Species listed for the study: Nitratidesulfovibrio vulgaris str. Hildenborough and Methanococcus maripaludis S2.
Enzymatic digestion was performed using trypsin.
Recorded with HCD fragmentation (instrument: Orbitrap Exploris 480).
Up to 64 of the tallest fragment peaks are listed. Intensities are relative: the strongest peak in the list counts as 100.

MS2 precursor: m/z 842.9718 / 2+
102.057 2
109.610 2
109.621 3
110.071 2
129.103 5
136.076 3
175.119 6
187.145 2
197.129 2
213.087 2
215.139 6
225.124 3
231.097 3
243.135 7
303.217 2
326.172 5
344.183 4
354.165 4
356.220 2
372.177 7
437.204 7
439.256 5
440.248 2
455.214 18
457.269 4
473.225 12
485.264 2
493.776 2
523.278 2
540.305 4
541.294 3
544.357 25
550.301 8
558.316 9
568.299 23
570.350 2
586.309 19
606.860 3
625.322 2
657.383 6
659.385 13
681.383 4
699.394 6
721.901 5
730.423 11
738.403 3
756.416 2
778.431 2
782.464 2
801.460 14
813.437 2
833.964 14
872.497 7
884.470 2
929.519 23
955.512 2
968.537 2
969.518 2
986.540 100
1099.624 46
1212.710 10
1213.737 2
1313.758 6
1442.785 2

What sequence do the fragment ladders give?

The precursor ion (m/z 842.9718, charge 2+) has a neutral mass of 1683.929 Da.

y ladder (C-terminus first), start = water + proton (19.018):
y1 175.119: +156.101 = R
y2 303.217: +128.098 = K
y? 544.357: +241.140 = tentatively L/I + Q, order unknown
y? 659.385: +115.028 = possibly D
y? 730.423: +71.038 = A
y? 801.460: +71.037 = A
y? 872.497: +71.037 = A
y? 929.519: +57.022 = G
y? 986.540: +57.021 = G
y? 1099.624: +113.084 = L/I
y? 1212.710: +113.086 = L/I
y? 1313.758: +101.048 = T
What is left from the last y ion to MH+: 371.18 = a gap, not read here

Starting from a proton (1.007), the b series reads from the N-terminus:
b2 243.135: +242.128 = tentatively E + L/I, or K + N, order unknown
b3 372.177: +129.042 = E
b4 473.225: +101.048 = T
b5 586.309: +113.084 = L/I
b6 699.394: +113.085 = L/I
b7 756.416: +57.022 = G
b8 813.437: +57.021 = G
b9 884.470: +71.033 = A
b10 955.512: +71.042 = A

From these steps alone: <gap 242.128>ETLLGGAAA<gap 115.028><gap 241.140>KR. Any L could be I.

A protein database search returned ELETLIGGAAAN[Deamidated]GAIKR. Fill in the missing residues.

242.128 Da is EL, whose residues add up to 242.127.
115.028 Da is N[Deamidated], whose residues add up to 115.027.
241.140 Da is GAI, whose residues add up to 241.143.
Peptide mass: 1683.916 Da (calculated).

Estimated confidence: 99%
Assignments: 102.057 a(1)+, 175.119 y(1)+, 213.087 int. ET-H2O, 215.139 a(2)+, 225.124 b(2)-H2O+, 231.097 int. ET, 243.135 b(2)+, 303.217 y(2)+, 344.183 a(3)+, 354.165 b(3)-H2O+, 372.177 b(3)+, 455.214 b(4)-H2O+, 457.269 int. LETL, 473.225 b(4)+, 485.264 y(11)-NH3++, 493.776 y(11)++, 544.357 y(5)+, 558.316 a(5)+, 568.299 b(5)-H2O+, 586.309 b(5)+, 606.860 y(13)++, 657.383 y(14)++, 659.385 y(6)+, 681.383 b(6)-H2O+, 699.394 b(6)+, 721.901 y(15)++, 730.423 y(7)+, 738.403 b(7)-H2O+, 756.416 b(7)+, 801.460 y(8)+, 813.437 b(8)+, 833.964 parent-H2O++, 872.497 y(9)+, 884.470 b(9)+, 929.519 y(10)+, 955.512 b(10)+, 969.518 y(11)-NH3+, 986.540 y(11)+, 1099.624 y(12)+, 1212.710 y(13)+, 1313.758 y(14)+